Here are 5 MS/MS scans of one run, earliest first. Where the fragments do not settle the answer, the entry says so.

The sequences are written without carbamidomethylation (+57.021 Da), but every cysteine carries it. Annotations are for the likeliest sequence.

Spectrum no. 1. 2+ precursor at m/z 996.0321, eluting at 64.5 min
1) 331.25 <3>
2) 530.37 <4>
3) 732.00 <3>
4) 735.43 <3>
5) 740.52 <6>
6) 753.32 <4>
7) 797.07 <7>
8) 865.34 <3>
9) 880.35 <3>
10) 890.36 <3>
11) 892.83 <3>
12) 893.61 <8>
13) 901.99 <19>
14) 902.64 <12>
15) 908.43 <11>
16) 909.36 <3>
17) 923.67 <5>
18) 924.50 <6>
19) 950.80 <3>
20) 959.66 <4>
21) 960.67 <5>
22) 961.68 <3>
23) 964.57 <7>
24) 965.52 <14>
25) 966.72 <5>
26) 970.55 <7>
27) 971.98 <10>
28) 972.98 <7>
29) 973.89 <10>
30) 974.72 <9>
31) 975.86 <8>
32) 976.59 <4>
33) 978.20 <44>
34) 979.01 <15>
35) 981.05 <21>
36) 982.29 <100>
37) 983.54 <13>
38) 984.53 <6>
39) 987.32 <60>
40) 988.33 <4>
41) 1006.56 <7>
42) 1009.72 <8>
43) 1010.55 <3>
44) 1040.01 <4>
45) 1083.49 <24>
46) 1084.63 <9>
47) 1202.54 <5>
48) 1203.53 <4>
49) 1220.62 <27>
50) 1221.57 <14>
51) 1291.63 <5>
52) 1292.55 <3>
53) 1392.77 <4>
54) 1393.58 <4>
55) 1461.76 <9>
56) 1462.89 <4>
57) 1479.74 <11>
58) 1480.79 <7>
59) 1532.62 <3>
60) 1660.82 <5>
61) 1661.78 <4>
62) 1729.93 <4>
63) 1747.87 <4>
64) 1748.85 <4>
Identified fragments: {"y3 +SPK": 331.25, "y5 +AQ": 530.37, "y9": 982.29, "y10 +T": 1083.49, "y11 +H": 1220.62, "y12 +A": 1291.63, "y13 +T": 1392.77, "y14 +S": 1479.74, "y15++ +I": 797.07, "y17++ +PI": 901.99, "b9": 908.43, "b14": 1461.76, "b16 +AQ": 1660.82, "b17 +S": 1747.87, "y9-H2O": 964.57, "y9-NH3": 965.52, "y11-H2O": 1202.54, "b8-H2O": 753.32, "b9-H2O": 890.36, "b17-H2O": 1729.93, "precursor-H2O++": 987.32, "b9 13C": 909.36, "y10 13C": 1084.63, "y11 13C": 1221.57, "y12 13C": 1292.55, "y13 13C": 1393.58, "b14 13C": 1462.89, "y14 13C": 1480.79, "b16 13C": 1661.78, "b17 13C": 1748.85}
Candidate: TSPIISTAHTPQQVAQSPK [0.99]
Molecular formula: C86H143N25O29

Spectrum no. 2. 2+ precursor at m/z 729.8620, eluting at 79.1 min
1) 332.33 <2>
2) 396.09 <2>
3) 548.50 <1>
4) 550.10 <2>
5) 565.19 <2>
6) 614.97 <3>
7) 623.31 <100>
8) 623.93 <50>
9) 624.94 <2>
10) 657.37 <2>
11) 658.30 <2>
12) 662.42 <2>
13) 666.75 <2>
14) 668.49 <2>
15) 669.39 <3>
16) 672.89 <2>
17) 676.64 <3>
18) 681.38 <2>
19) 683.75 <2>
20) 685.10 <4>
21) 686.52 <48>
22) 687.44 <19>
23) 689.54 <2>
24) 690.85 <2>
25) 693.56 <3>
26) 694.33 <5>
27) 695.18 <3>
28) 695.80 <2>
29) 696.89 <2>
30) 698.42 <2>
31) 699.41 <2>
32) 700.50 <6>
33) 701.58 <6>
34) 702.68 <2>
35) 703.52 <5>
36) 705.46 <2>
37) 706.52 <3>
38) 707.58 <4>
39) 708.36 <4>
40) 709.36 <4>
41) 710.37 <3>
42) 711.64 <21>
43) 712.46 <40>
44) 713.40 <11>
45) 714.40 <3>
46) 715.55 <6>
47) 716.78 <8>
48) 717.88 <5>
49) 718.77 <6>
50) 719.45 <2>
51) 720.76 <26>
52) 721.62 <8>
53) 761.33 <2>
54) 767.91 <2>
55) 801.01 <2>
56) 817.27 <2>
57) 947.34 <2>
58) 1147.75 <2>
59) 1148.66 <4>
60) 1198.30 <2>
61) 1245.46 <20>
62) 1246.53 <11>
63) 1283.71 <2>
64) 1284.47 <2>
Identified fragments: {"y6": 662.42, "y7 +V": 761.33, "y10 +SNW": 1148.66, "y11 +P": 1245.46, "y11++": 623.31, "b6-NH3": 681.38, "precursor-H2O++": 720.76, "y11 13C": 1246.53}
Candidate: NVPSNWVQMAANK [0.98]
Molecular formula: C63H99N19O19S

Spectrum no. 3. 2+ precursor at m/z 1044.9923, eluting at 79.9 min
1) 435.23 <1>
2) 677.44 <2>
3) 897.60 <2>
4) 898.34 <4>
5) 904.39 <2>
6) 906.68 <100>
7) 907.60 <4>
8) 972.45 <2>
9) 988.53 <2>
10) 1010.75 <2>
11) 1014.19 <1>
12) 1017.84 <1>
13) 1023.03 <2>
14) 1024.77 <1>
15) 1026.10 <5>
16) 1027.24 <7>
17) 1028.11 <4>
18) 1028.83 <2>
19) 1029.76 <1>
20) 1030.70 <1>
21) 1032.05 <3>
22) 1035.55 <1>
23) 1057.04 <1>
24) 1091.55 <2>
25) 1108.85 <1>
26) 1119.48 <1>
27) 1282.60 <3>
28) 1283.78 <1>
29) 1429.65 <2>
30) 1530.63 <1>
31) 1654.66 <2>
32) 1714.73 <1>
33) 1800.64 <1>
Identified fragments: {"y3 +YPR": 435.23, "y7": 904.39, "y10 +YSQ": 1282.60, "y15++": 906.68, "b14": 1654.66, "y15-H2O++": 897.60, "y10 13C": 1283.78}
Candidate: NYPPSTFYSQNINQYPR [0.99]
Molecular formula: C95H133N25O29

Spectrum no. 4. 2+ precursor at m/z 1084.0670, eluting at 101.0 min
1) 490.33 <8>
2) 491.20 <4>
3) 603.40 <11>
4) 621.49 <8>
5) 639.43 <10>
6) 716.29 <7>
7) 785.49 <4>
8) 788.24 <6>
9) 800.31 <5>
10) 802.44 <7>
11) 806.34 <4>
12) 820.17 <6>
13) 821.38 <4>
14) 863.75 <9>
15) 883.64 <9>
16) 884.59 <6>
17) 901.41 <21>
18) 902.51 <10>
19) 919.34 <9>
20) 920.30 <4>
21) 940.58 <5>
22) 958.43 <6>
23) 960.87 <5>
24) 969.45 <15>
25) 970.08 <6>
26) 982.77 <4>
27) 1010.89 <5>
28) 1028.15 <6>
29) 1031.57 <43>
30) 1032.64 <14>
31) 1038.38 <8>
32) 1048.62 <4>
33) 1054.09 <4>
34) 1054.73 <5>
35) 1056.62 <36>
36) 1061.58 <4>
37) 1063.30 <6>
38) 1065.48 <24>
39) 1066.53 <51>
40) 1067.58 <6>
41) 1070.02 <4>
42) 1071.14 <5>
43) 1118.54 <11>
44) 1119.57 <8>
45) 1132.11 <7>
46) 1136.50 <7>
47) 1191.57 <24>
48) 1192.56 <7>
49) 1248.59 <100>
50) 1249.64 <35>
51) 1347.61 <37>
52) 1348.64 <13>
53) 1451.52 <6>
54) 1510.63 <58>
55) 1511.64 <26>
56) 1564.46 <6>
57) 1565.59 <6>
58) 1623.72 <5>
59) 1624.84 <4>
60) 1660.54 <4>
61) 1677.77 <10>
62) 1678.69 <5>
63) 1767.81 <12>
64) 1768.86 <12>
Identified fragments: {"y5": 490.33, "y6 +I": 603.40, "y7 +I": 716.29, "y10 +PAF": 1031.57, "y11 +C": 1191.57, "y12 +G": 1248.59, "y13 +V": 1347.61, "y14 +Y": 1510.63, "y15 +I": 1623.72, "y17 +GS": 1767.81, "y19++ +GI": 969.45, "b9": 919.34, "b11 +GC": 1136.50, "b14 +PAF": 1451.52, "b16 +II": 1677.77, "b8-H2O": 802.44, "b9-H2O": 901.41, "b10-H2O": 958.43, "b11-H2O": 1118.54, "b9-H2O 13C": 902.51, "b9 13C": 920.30, "y10 13C": 1032.64, "b11-H2O 13C": 1119.57, "y11 13C": 1192.56, "y12 13C": 1249.64, "y13 13C": 1348.64, "y14 13C": 1511.64, "y15 13C": 1624.84, "b16 13C": 1678.69, "y17 13C": 1768.86}
Candidate: TQGIGSIYVGCPAFIIGNTAK [0.99]
Molecular formula: C97H155N25O29S

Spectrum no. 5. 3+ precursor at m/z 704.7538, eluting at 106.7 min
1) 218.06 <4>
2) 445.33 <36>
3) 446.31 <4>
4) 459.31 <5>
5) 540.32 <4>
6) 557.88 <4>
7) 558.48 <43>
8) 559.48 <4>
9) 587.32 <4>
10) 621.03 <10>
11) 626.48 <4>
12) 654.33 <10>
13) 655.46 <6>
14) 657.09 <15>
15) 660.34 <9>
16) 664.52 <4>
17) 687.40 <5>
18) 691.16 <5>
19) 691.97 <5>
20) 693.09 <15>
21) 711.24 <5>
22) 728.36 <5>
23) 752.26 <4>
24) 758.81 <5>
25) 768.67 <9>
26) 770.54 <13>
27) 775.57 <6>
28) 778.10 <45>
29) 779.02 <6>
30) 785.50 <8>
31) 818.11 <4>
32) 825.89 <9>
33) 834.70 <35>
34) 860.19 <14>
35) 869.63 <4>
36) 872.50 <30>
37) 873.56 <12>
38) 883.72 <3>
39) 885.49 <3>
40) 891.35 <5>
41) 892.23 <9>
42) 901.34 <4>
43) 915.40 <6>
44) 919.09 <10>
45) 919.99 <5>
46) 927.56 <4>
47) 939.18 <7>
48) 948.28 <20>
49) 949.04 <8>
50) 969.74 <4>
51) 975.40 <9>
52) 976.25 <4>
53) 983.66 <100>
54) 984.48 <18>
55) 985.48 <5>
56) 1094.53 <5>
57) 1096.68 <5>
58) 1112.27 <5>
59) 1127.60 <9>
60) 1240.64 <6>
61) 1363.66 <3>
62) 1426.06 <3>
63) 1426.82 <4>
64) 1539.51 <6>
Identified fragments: {"y5": 587.32, "y12++": 664.52, "y13++ +K": 728.36, "y14++ +V": 778.10, "y16++ +FV": 901.34, "b4": 459.31, "b5 +V": 558.48, "b7 +VK": 785.50, "b9 +TP": 983.66, "b10 +L": 1096.68, "b18++": 969.74, "y7-NH3": 770.54, "y16-H2O++": 892.23, "b8-NH3": 869.63, "b12-H2O++": 654.33, "b5 13C": 559.48, "b9 13C": 984.48}
Candidate: VDPFVVKTPLKTSLITTPR [0.80] / other [0.20]

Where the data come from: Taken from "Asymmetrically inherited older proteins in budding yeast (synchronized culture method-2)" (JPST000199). The analysed material came from Saccharomyces cerevisiae. Recorded for this sample: run type: fraction series; material: mother cells; time: one synchronized cell cycle from virgin G1 cells; fraction: 20. Proteolysis: trypsin. The instrument in this experiment was LTQ Orbitrap. Fragment m/z values are accurate only to about 0.5.